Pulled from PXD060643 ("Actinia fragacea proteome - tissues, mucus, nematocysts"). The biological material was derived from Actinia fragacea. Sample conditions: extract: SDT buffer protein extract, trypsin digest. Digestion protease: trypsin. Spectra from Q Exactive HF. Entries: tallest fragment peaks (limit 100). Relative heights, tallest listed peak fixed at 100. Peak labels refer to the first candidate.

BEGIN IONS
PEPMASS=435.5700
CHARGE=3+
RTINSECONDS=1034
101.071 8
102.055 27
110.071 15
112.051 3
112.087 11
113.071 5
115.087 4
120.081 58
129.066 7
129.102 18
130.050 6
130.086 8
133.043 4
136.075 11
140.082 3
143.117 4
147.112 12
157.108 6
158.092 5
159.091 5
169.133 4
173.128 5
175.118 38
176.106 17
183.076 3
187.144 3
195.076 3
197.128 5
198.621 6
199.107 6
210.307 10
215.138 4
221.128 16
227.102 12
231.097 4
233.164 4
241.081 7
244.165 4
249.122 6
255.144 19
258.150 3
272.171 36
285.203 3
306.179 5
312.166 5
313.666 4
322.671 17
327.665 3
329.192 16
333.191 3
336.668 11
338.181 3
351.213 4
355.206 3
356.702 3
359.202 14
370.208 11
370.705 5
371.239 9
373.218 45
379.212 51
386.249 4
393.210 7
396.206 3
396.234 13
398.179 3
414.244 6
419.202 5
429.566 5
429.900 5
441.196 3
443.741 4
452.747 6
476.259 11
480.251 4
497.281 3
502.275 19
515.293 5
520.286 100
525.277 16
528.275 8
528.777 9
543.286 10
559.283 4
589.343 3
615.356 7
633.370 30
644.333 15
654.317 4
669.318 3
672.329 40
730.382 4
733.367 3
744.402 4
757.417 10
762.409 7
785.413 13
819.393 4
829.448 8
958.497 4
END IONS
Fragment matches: y1 (175.118) | y2 (272.171) | y3 (373.218) | y4 (520.286) | y5 (633.370) | y6 (762.409) | b2 (285.203) | b3 (414.244) | b4 (543.286) | b5 (672.329) | b5++ (336.668) | b6 (785.413) | b6++ (393.210) | y1-H2O (157.108) | y1-NH3 (158.092) | y2-NH3 (255.144) | y3-H2O (355.206) | y4-H2O (502.275) | y5-H2O (615.356) | y6-H2O (744.402) | b3-H2O (396.234) | b3-H2O++ (198.621) | b4-H2O (525.277) | b5-H2O (654.317) | b5-H2O++ (327.665) | a3 (386.249) | a4 (515.293) | a5 (644.333) | a6 (757.417) | precursor-H2O+++ (429.566) | int TP (199.107) | int FT-CO (221.128) | int FT (249.122) | imm. E (102.055) | imm. R-NH3 (112.087) | imm. F (120.081) | precursor-H2O+++ 13C (429.900)
Assignment: RKEEELFTPR (secure, 99%)
Modifications: none; Molecular formula: C57H93N17O18; Explained intensity: 58%; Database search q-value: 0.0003; Protein match: Transcription initiation factor TFIID subunit 7-like (LOC116304420, A0A6P8ISQ7); Protein positions: 236-245; Observed mass: 1303.688 Da